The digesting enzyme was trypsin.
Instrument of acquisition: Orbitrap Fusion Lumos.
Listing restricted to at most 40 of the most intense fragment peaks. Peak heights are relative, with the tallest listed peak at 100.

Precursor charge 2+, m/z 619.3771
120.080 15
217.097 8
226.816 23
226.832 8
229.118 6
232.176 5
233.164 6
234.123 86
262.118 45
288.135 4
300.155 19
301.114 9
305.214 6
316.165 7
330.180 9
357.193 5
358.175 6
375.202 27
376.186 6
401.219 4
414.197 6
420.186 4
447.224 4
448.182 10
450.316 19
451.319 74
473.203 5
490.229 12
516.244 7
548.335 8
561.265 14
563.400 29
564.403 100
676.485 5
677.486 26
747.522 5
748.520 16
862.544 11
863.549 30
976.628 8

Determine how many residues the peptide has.
8 residues.

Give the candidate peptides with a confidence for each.
NFIDAIIK(+304.21) (confidence 99%)

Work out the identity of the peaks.
120.080 (F immonium); 229.118 (int(ID)); 234.123 (a2); 262.118 (b2); 300.155 (int(IDA)); 305.214 (tag ion); 357.193 (b3-18); 358.175 (b3-17); 375.202 (b3); 376.186 (int(FID)); 447.224 (int(FIDA)); 451.319 (y1); 473.203 (b4-17); 490.229 (b4); 561.265 (b5); 564.403 (y2); 677.486 (y3); 748.520 (y4); 863.549 (y5); 976.628 (y6)

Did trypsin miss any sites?
Zero missed sites.

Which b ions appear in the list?
b2, b3, b4 and b5.

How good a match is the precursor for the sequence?
The calculated m/z comes out at 619.3774, for an error of -0.5 ppm.

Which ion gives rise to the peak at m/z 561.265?
m/z 561.265 is identified as b5, representing the first 5 residues (NFIDA), charge 1+.